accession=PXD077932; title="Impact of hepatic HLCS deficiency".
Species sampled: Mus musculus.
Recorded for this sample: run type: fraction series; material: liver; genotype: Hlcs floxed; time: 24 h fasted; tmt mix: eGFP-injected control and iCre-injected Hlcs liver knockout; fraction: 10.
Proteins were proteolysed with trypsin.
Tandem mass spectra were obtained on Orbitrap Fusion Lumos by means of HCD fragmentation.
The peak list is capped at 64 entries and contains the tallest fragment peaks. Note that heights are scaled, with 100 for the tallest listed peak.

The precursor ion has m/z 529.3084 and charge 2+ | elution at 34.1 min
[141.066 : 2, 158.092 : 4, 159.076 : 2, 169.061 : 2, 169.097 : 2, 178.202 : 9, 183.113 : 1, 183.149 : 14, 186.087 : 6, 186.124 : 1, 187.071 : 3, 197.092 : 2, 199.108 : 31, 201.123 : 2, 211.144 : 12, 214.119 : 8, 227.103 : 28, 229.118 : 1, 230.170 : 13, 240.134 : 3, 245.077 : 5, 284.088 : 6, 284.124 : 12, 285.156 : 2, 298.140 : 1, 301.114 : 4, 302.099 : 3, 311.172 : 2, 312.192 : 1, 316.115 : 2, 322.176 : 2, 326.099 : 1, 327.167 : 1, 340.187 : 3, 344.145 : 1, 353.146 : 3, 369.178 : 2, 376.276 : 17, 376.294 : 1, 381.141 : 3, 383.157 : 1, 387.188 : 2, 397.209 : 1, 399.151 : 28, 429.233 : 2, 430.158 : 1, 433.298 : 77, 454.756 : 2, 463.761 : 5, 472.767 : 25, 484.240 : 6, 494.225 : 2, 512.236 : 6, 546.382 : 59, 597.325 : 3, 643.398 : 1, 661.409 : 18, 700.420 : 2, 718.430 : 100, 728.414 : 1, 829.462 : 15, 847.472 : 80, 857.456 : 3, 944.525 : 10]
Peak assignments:
mz,ion
376.276,y1
433.298,y2
546.382,y3
661.409,y4
718.430,y5
847.472,y6
944.525,y7
472.767,y7^2
211.144,b2
340.187,b3
397.209,b4
512.236,b5
643.398,y4-H2O
700.420,y5-H2O
829.462,y6-H2O
463.761,y7-H2O^2
322.176,b3-H2O
494.225,b5-H2O
183.149,a2
312.192,a3
484.240,a5
159.076,int EG-CO
169.061,int EG-H2O
187.071,int EG
199.108,int PE-CO
201.123,int DL-CO
227.103,int PE
229.118,int DL
284.088,int EGD-H2O
284.124,int PEG
302.099,int EGD
399.151,int PEGD
230.170,cleaved tag
Rank 1: LPEGDLGK(tmt) - 99%
Precursor mass error: +0.4 ppm
Explained intensity: 88%
Backbone bonds with an ion: 7 of 7
Protein match: Eukaryotic translation initiation factor 5A-1 (Eif5a, P63242)
Observed mass: 1056.602 Da